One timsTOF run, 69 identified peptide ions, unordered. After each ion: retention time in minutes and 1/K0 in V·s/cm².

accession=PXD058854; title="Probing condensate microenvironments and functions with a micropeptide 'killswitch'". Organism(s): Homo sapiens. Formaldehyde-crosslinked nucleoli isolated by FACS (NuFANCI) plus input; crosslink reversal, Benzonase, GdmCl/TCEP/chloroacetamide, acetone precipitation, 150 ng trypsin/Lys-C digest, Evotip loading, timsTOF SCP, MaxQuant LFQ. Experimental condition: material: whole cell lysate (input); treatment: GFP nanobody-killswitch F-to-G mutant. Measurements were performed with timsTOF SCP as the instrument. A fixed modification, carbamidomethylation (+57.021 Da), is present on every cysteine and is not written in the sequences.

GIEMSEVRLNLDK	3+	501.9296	35.9	0.761
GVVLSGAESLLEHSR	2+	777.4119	40.0	1.099
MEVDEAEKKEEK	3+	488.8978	11.5	0.787
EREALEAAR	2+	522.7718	16.5	0.875
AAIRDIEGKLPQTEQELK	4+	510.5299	30.8	0.816
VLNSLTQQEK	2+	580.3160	18.9	0.886
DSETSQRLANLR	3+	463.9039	19.3	0.760
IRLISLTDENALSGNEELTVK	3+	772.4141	44.0	0.973
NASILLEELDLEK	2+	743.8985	50.2	1.023
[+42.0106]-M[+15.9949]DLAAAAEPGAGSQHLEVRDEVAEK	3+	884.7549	32.2	1.056
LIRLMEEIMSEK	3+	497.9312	45.6	0.776
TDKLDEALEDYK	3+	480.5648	28.8	0.778
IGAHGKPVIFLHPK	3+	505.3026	22.2	0.828
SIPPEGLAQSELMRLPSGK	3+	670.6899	41.8	0.905
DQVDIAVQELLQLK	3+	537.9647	58.7	0.826
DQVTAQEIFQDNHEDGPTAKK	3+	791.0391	27.0	0.998
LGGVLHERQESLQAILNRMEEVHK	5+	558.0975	42.0	0.801
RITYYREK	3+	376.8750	11.6	0.679
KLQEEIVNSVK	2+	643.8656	22.7	0.992
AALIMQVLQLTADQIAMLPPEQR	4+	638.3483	64.1	0.882
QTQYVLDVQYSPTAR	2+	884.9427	35.7	1.093
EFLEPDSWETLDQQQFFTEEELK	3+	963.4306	56.0	1.067
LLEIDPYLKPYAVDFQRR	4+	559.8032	45.8	0.845
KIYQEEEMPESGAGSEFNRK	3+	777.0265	22.2	1.021
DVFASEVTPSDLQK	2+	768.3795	35.1	1.046
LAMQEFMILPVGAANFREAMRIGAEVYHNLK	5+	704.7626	62.2	0.934
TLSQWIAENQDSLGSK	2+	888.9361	39.6	1.094
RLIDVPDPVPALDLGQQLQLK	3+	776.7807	54.5	0.949
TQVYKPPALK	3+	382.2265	21.0	0.742
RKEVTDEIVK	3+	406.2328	13.9	0.745
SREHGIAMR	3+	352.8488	11.2	0.732
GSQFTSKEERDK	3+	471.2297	10.8	0.748
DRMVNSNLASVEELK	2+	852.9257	32.3	1.085
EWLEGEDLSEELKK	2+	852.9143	37.5	1.127
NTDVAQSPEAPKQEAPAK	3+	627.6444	14.2	0.930
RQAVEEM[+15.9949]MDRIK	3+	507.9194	27.4	0.810
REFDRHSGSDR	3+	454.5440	10.3	0.725
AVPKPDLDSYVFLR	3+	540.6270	42.9	0.860
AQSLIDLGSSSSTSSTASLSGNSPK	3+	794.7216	36.1	1.054
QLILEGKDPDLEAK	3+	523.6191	29.8	0.847
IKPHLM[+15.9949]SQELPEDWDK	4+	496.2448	33.0	0.842
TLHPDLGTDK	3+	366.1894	16.9	0.723
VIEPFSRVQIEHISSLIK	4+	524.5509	46.5	0.849
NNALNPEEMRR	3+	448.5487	17.8	0.736
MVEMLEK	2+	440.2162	23.9	0.789
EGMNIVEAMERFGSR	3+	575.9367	48.2	0.843
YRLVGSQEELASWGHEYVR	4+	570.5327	37.5	0.850
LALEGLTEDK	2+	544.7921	32.3	0.868
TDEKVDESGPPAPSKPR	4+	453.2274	13.1	0.815
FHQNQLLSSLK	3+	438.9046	29.7	0.717
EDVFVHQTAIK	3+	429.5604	23.8	0.777
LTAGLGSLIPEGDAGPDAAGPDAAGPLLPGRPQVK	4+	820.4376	49.2	1.096
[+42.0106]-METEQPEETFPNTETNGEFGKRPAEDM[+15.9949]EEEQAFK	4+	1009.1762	39.7	1.071
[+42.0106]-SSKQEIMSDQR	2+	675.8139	15.0	0.953
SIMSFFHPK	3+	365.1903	38.6	0.690
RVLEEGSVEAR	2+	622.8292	14.8	0.928
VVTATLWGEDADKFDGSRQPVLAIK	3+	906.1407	43.3	1.110
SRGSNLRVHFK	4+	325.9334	13.7	0.662
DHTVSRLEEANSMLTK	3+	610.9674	27.0	0.844
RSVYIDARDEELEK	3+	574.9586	21.0	0.886
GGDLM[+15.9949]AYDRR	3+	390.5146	18.5	0.686
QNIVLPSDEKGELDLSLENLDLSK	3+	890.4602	49.7	1.010
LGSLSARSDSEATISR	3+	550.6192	19.8	0.804
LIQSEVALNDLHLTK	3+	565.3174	39.7	0.884
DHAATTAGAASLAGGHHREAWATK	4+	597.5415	17.7	0.865
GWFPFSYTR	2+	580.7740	47.8	0.883
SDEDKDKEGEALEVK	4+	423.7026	14.5	0.754
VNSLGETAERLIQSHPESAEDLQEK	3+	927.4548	39.4	1.059
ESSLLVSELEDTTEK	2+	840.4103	41.9	1.090